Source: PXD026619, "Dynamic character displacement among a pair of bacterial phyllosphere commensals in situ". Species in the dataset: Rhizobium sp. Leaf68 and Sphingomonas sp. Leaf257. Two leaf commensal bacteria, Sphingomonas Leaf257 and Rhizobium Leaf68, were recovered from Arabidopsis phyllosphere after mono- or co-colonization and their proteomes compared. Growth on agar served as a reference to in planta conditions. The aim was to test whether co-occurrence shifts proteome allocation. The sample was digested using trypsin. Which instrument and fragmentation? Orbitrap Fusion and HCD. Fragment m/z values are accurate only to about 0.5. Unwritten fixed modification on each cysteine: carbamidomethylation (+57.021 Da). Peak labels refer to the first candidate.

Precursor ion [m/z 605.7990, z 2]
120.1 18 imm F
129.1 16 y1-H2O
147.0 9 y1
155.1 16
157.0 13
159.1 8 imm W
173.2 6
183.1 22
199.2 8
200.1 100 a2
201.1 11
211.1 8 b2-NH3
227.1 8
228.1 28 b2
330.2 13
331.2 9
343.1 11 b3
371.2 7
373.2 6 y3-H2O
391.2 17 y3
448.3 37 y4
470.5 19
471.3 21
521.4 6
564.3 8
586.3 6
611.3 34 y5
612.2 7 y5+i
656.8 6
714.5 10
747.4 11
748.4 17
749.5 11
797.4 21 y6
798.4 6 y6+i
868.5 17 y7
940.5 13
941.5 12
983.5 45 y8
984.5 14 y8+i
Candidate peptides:
1. NLDAWYGPFK [99%]
Modifications: none
Formula: C59H79N13O15
Calculated mass: 1209.5819 Da
Precursor mass error: +1.3 ppm
Intensity explained: 61%
Bond coverage: 7 of 9
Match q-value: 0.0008
Observed mass: 1209.583 Da